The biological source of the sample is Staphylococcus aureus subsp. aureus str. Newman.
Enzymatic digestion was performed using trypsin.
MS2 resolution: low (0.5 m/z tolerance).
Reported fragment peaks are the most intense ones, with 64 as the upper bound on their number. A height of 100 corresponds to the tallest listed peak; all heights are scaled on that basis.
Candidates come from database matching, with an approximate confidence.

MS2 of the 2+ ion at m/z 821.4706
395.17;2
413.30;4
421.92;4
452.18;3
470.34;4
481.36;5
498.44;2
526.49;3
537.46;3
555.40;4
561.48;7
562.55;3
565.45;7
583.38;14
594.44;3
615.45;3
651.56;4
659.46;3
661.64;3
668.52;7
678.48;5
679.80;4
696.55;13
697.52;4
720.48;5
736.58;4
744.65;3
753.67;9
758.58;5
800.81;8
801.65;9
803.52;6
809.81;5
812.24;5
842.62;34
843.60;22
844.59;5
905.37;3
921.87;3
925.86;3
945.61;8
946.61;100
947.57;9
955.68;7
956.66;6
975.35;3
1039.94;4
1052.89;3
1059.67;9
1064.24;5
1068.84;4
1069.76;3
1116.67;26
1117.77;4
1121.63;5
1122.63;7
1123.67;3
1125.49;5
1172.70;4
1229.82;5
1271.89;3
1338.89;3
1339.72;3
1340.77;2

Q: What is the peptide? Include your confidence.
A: LGIELGIPEHLVWR(+10) 0.99

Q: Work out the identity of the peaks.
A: 470.34 is y3, 720.48 is y5, 946.61 is y7, 1116.67 is y9, 1229.82 is y10, 615.45 is y10^2+, 413.30 is b4, 526.49 is b5, 696.55 is b7, 1172.70 is b11, 1271.89 is b12, 678.48 is b7-H2O, 498.44 is a5, 555.40 is a6, 668.52 is a7, 583.38 is y4 or b6, 1059.67 is y8 or b10, 697.52 is b7 13C, 947.57 is y7 13C, 1117.77 is y9 13C

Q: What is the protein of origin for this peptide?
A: GMP synthase [glutamine-hydrolyzing] (guaA, A6QE71), residues 375 to 388.

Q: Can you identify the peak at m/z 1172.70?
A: At m/z 1172.70 the ion is b11, which denotes the first 11 residues (LGIELGIPEHL), charge 1+.

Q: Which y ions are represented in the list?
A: y3, y5, y7, y9 and y10.

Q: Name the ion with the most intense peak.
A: That's y7 at m/z 946.61, in other words the last 7 residues (PEHLVWR), charge 1+.